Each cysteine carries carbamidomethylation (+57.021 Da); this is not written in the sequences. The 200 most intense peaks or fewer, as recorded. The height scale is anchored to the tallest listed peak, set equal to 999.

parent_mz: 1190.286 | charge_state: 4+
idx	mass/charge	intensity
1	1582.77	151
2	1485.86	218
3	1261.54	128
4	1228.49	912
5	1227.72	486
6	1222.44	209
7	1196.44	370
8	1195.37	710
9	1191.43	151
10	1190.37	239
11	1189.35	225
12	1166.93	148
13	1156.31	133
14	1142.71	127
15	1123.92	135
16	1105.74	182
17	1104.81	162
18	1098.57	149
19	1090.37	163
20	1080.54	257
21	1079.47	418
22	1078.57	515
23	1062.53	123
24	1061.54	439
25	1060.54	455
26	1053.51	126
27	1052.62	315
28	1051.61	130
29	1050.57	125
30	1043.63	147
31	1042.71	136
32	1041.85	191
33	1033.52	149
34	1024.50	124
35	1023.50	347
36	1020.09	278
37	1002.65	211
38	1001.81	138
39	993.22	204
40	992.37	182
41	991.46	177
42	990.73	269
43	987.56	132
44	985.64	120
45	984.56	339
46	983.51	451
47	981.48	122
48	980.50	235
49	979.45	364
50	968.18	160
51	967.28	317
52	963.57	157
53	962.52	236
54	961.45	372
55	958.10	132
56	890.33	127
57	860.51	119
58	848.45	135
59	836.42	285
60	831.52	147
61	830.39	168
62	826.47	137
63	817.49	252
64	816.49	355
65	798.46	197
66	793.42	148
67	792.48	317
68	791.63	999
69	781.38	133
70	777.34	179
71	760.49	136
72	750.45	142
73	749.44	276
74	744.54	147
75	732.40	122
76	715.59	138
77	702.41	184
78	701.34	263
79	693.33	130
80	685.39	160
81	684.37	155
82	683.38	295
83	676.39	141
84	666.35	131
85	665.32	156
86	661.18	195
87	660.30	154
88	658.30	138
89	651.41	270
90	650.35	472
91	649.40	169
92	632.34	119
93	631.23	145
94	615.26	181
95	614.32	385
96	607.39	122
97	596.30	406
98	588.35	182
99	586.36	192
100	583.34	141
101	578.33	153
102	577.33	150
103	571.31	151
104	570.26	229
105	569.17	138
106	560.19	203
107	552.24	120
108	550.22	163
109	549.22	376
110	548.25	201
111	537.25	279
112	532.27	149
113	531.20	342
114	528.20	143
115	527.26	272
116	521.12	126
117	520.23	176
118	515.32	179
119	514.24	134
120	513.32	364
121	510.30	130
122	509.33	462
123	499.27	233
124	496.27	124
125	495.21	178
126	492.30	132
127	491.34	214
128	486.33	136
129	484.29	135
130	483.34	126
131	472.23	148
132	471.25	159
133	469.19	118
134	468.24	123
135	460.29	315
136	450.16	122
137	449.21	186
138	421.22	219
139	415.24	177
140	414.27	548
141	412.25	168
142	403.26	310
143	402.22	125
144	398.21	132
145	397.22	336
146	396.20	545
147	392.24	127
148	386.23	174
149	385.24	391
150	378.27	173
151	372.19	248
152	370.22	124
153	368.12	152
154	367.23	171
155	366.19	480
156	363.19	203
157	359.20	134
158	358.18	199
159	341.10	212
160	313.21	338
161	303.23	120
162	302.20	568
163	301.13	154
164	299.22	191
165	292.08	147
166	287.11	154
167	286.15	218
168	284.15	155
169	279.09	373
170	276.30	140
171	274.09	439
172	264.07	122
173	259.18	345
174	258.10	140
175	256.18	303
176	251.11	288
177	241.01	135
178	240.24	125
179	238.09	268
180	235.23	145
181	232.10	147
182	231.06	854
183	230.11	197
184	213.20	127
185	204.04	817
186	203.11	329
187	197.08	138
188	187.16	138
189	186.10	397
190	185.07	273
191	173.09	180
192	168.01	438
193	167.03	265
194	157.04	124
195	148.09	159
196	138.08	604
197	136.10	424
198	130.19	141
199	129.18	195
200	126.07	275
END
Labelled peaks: nothing assigned
Top candidate: unknown

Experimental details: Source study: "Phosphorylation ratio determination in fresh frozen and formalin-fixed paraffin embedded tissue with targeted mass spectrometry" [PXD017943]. The sample material stems from Homo sapiens. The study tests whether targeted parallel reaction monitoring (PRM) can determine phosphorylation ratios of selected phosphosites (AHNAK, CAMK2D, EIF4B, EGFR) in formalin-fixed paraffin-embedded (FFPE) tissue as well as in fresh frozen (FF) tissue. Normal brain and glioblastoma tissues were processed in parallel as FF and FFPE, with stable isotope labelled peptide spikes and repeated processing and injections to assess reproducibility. The sample: material: fresh frozen brain tissue; clinical group: normal brain. Mass spectrometer: Orbitrap Fusion Lumos. Fragment m/z values are accurate only to about 0.5.